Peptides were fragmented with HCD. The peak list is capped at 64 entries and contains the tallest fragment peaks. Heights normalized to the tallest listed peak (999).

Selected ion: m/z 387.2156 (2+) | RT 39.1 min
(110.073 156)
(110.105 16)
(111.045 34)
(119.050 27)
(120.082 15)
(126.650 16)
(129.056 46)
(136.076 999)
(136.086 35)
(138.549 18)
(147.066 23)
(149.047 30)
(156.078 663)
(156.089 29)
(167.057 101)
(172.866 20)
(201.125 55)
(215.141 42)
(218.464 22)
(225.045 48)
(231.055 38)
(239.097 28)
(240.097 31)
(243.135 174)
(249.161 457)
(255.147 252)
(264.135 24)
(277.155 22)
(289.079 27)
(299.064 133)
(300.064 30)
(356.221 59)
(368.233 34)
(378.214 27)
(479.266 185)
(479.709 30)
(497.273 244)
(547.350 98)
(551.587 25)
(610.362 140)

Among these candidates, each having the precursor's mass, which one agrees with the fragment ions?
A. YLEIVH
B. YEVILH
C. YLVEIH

(A)

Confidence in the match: 98%
Interpreted peaks: H immonium = 110.073, Y immonium = 136.076, y1 = 156.078, int. LE-CO = 215.141, int. LE = 243.135, a2 = 249.161, y2 = 255.147, b2 = 277.155, int. LEI = 356.221, y3 = 368.233, prec-H2O²⁺ = 378.214, y4-H2O = 479.266, y4 = 497.273, y5 = 610.362